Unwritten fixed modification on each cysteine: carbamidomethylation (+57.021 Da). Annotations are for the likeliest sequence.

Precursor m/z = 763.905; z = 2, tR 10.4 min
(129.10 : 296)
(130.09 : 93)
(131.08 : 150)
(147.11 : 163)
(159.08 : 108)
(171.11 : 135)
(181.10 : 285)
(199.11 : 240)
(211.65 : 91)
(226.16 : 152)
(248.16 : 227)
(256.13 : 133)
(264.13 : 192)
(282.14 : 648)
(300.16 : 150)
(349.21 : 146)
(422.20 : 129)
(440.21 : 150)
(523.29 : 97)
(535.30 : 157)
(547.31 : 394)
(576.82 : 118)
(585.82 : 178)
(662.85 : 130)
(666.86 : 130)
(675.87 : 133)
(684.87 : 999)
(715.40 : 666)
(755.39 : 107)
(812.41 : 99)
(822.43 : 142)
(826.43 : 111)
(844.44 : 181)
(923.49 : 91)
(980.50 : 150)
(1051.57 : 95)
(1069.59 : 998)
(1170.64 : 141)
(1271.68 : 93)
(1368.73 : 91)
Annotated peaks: 129.10: y1-H2O, 130.09: y1-NH3, 131.08: a2, 147.11: y1, 159.08: b2, 171.11: int PT-CO, 181.10: int PT-H2O, 199.11: int PT, 226.16: int PK, 248.16: y2, 256.13: b3, 282.14: int PTT-H2O, 300.16: int PTT, 349.21: y3, 440.21: b5-H2O, 523.29: int PKEPA, 535.30: y10 2+, 547.31: y5, 576.82: y11-H2O 2+, 585.82: y11 2+, 675.87: y13-H2O 2+, 684.87: y13 2+, 715.40: y7, 755.39: parent-NH3 2+, 812.41: b8, 826.43: y8-H2O, 844.44: y8, 980.50: b10, 1051.57: y10-H2O, 1069.59: y10, 1170.64: y11, 1271.68: y12, 1368.73: y13
Candidate: SAPTTPKEPAPTTTK [confident]
Modified residues: none; Chemical formula: C66H111N17O24; Calculated mass: 1525.7988 Da; Intensity explained: 90%; Bond coverage: 10 of 14; Protein: Proteoglycan 4 (PRG4, Q92954); Organism: Homo sapiens; Observed mass: 1525.795 Da

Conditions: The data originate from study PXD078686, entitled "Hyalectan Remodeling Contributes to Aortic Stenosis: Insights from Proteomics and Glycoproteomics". The sample comes from Homo sapiens. Experimental condition: material: aortic valve leaflet; extract: 4 M guanidine hydrochloride extract (core matrisome), deglycosylated. Peptides were produced with trypsin as the protease. How were the spectra acquired? On Q Exactive HF, using HCD.